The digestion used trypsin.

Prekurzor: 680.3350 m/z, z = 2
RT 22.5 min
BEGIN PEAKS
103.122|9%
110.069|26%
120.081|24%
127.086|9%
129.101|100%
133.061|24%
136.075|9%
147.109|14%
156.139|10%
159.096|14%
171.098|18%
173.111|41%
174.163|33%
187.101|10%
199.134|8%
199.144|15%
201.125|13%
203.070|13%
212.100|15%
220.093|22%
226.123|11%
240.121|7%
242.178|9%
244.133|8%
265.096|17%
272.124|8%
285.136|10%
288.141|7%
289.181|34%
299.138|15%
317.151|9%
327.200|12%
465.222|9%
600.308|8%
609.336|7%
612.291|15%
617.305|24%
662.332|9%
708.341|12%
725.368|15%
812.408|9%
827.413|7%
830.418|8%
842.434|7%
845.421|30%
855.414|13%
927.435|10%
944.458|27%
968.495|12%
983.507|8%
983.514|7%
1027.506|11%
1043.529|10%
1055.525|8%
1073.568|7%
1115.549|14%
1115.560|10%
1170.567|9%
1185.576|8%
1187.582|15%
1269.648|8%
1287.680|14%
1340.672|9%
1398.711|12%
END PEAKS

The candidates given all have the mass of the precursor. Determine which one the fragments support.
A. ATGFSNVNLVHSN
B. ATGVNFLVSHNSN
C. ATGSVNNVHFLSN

C: ATGSVNNVHFLSN.

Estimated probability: 0.99
Fragment ions:
imm H: 110.069
imm F: 120.081
y1+: 133.061
b3-H2O+: 212.100
y2+: 220.093
b4-H2O+: 299.138
b4+: 317.151
int. NNVH: 465.222
y5+: 617.305
b8-H2O+: 725.368
y7-H2O+: 812.408
y7+: 830.418
y8-NH3+: 927.435
y8+: 944.458
b10+: 1027.506
y9+: 1043.529
y11-NH3+: 1170.567
y11+: 1187.582